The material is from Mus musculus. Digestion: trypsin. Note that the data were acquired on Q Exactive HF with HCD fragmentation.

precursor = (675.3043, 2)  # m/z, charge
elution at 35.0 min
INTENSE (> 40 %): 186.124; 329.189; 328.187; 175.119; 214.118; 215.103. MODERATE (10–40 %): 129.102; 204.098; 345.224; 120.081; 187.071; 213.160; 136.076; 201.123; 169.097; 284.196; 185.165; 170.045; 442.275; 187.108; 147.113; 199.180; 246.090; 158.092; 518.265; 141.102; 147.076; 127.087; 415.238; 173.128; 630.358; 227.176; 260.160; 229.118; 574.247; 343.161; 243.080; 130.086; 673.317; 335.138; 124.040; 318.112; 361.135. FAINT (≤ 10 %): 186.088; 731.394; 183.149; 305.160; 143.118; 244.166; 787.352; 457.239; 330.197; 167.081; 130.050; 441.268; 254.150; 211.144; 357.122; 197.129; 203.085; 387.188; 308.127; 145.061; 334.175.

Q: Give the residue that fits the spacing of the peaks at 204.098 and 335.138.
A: The residue mass of methionine (M) is 131.040, which matches the gap of 131.040.

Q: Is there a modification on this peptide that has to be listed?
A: Modifications to report: none.

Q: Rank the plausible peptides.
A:
#1 NVSTGDVNVEMNA, probability 0.99

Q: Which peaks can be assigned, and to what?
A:
* 186.124 = a2
* 214.118 = b2
* 204.098 = y2
* 187.071 = y2-NH3
* 574.247 = b6
* 343.161 = int(NVE)
* 673.317 = b7
* 335.138 = y3
* 318.112 = y3-NH3
* 361.135 = int(STGD)
* 186.088 = y2-H2O
* 787.352 = b8